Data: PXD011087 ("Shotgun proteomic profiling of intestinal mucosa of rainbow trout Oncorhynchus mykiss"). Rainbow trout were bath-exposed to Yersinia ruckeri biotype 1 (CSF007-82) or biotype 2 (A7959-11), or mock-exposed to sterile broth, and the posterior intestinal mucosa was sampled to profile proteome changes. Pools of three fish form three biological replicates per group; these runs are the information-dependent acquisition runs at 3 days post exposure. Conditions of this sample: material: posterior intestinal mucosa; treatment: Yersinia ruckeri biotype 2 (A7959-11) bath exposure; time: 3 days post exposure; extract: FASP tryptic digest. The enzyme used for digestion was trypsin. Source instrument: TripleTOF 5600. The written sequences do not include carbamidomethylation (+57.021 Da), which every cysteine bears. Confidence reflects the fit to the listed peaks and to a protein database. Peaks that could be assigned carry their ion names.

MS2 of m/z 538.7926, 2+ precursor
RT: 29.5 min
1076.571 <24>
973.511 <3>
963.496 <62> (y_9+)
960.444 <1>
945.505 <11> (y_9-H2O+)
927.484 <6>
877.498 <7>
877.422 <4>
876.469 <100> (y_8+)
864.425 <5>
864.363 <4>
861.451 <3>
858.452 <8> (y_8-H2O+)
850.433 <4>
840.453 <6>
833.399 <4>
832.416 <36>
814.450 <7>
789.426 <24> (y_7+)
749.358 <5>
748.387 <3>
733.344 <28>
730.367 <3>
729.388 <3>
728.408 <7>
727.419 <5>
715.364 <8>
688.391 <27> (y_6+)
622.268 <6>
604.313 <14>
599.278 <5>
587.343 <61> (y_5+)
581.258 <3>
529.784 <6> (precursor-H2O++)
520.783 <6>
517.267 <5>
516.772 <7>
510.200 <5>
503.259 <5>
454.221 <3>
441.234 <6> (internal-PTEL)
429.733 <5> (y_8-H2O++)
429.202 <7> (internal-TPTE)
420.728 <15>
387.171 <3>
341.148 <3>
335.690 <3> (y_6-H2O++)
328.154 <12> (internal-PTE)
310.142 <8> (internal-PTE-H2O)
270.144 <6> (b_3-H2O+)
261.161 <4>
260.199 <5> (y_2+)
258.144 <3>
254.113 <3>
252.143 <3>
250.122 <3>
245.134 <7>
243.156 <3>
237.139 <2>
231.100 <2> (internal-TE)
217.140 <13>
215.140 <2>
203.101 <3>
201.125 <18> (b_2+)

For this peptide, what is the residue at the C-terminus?
Lysine [K].

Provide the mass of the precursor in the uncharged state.
The neutral mass is 1075.571 Da, from (m/z − 1.00728) × 2.

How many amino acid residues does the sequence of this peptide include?
Residues: 10.

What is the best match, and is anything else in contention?
LSSTTPTELK
P(correct): 99%